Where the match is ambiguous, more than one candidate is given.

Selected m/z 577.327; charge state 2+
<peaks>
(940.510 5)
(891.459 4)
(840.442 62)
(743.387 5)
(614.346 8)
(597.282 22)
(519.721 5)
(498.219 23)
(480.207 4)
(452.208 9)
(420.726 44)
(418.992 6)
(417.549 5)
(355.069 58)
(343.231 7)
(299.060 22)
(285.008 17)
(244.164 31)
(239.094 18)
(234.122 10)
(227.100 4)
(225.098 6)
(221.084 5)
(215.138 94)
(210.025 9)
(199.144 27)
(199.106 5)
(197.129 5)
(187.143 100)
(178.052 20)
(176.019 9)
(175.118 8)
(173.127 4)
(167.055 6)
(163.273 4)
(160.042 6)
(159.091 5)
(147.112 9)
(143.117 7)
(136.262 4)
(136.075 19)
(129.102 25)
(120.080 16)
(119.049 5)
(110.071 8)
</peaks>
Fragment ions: 147.112 = y1 | 244.164 = y2 | 343.231 = y3 | 614.346 = y6 | 743.387 = y7 | 840.442 = y8 | 420.726 = y8^2 | 215.138 = b2 | 129.102 = y1-H2O | 197.129 = b2-H2O | 187.143 = a2 | 199.106 = int PE-CO | 227.100 = int PE | 498.219 = int PEGVD | 597.282 = int PEGVDV
Proposed peptide: TIVPEGVDVPK
How sure: 99%
Next best: n/a
Modified residues: none
Calculated mass: 1152.6390 Da
Share of listed intensity explained: 57%
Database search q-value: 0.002
From protein: ABC transporter G family member 3 (abcG3, Q8T690)
Protein's organism: Dictyostelium discoideum

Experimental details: The study's record names Dictyostelium discoideum and Salmonella enterica subsp. enterica serovar Typhimurium str. 14028S. The study asks how the Salmonella Typhimurium effectors SopB and SifA remodel the Salmonella-containing vacuole in the amoeba Dictyostelium discoideum. Fractions enriched in the vacuoles were isolated from amoebae infected with wild-type, sopB or sifA bacteria and analysed by gel-fractionated shotgun proteomics. Experimental condition: fraction: gel slice 1. The enzyme used for digestion was trypsin. Peptides were fragmented with HCD and the spectra were recorded on Q Exactive.